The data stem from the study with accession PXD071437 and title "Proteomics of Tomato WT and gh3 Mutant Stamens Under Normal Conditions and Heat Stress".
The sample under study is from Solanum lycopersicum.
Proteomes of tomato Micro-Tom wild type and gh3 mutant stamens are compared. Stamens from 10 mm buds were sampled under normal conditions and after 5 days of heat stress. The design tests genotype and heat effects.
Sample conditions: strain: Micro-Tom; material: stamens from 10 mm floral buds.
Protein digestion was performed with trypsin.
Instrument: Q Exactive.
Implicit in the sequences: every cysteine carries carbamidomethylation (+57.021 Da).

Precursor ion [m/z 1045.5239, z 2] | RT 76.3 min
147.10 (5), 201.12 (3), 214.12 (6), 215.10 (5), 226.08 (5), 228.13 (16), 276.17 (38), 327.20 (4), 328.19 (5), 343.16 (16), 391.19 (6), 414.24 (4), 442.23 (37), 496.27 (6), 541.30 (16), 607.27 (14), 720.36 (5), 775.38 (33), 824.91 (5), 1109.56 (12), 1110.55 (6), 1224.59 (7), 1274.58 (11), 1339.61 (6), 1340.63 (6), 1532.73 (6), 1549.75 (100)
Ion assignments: 1549.75 -> y13; 276.17 -> y2; 442.23 -> b4; 775.38 -> y13^2+; 343.16 -> internal DLN; 228.13 -> internal LN; 541.30 -> b5; 607.27 -> y5; 1109.56 -> y9; 1224.59 -> y10; 1339.61 -> y11; 391.19 -> y3; 214.12 -> internal NV; 1532.73 -> y13-17; 824.91 -> y14^2+; 720.36 -> y6; 328.19 -> b3; 215.10 -> b2; 327.20 -> internal LNV
Proposed sequence: VDLNVPLDDNFKITDDTR (prob. 99%)
Calculated monoisotopic mass: 2089.0328 Da | Precursor mass error: +0.2 ppm | Share of listed intensity explained: 88% | Bonds covered: 11 of 17 | Measured neutral mass: 2089.033 Da